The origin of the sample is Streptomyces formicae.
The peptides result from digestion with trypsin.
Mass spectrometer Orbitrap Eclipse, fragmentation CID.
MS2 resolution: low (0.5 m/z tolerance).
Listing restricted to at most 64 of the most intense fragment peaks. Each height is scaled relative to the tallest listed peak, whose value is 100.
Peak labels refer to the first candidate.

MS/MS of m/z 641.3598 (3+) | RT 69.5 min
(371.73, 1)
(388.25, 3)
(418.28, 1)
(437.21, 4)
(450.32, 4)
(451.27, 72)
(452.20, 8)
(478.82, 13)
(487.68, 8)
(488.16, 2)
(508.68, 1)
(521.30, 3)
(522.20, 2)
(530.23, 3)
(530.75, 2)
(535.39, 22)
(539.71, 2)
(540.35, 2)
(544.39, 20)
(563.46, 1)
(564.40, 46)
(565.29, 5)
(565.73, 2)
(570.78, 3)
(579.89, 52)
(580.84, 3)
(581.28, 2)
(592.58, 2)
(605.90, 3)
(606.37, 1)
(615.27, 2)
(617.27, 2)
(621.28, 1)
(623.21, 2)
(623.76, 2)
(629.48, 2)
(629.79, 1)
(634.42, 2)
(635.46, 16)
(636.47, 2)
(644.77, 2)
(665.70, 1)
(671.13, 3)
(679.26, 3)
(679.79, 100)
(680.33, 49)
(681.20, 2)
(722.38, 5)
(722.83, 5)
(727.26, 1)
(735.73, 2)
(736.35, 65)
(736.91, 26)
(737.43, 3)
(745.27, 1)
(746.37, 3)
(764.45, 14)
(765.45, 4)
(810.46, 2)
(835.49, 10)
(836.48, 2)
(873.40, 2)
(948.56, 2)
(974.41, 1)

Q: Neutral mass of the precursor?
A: The calculation (m/z − 1.00728) × 3 returns 1921.058 Da.

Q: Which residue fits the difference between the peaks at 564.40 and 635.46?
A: A difference of 71.06 is observed; it matches alanine (A), residue mass 71.04.

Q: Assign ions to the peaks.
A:
437.21  b5^2
451.27  y1
452.20  y1 13C
478.82  b6-H2O^2
487.68  b6^2
535.39  b7-H2O^2
544.39  b7^2
564.40  y2
565.29  y2 13C
579.89  b8^2
635.46  y3
636.47  y3 13C
679.79  b10^2
736.35  b11^2
764.45  y4
765.45  y4 13C
835.49  y5
836.48  y5 13C
873.40  b5

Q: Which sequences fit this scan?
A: (tmtpro)-HQDGMTLAEALK(tmtpro) - very strong, 99%

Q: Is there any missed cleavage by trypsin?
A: Missed cleavages: none.

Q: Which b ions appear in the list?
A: b5, b6, b7, b8, b10 and b11.

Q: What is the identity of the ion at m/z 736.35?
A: It is b11^2 at m/z 736.35: the first 11 residues (HQDGMTLAEAL), charge 2+.